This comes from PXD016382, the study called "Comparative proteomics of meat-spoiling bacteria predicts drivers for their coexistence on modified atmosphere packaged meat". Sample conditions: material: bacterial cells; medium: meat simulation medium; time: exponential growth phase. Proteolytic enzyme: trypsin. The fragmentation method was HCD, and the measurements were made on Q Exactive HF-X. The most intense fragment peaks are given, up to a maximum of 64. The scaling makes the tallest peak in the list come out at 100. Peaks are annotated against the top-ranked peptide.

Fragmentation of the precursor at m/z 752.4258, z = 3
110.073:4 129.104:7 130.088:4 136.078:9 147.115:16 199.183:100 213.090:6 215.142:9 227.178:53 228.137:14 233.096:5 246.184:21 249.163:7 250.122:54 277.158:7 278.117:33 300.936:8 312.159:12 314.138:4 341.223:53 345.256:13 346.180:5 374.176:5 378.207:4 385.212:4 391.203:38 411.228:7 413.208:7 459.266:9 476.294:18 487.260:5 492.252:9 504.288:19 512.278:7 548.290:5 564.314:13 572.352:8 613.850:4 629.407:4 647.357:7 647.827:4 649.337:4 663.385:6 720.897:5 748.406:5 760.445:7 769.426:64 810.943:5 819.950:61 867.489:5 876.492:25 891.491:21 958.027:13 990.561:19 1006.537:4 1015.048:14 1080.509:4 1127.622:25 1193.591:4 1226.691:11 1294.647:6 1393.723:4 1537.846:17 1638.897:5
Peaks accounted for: 147.12 [y1]; 246.18 [y2]; 345.26 [y3]; 629.41 [y6]; 760.45 [y7]; 891.49 [y8]; 990.56 [y9]; 1127.62 [y10]; 564.31 [y10(2+)]; 1226.69 [y11]; 613.85 [y11(2+)]; 663.39 [y12(2+)]; 720.90 [y13(2+)]; 1537.85 [y14]; 769.43 [y14(2+)]; 1638.90 [y15]; 819.95 [y15(2+)]; 876.49 [y16(2+)]; 958.03 [y17(2+)]; 1015.05 [y18(2+)]; 227.18 [b2]; 341.22 [b3]; 504.29 [b4]; 748.41 [b13(2+)]; 129.10 [y1-H2O]; 130.09 [y1-NH3]; 810.94 [y15-H2O(2+)]; 867.49 [y16-H2O(2+)]; 1006.54 [y18-NH3(2+)]; 487.26 [b4-NH3]; 199.18 [a2]; 476.29 [a4]; 213.09 [int. PD]; 215.14 [int. IT]; 228.14 [int. LN]; 249.16 [int. YI-CO]; 250.12 [int. NY-CO]; 277.16 [int. YI]; 278.12 [int. NY]; 312.16 [int. PDV]; 314.14 [int. TPD]; 378.21 [int. YIT]; 391.20 [int. LNY]; 411.23 [int. PDVV]; 413.21 [int. TPDV]; 492.25 [int. NYIT]; 548.29 [int. PDVVH]; 647.36 [int. PDVVHV]; 110.07 [immonium H]; 136.08 [immonium Y]
Top candidate: LLNYITPDVVHVMMNGIVVK
Probability correct: 0.99
Chemical formula: C103H171N25O27S2 | Calculated monoisotopic mass: 2254.2218 Da | Error: +15.0 ppm | Share of listed intensity explained: 92% | Bonds covered: 16 of 19 | Taxon: Carnobacterium divergens | Precursor neutral mass: 2254.256 Da | Residues the ladder does not order: N15-I17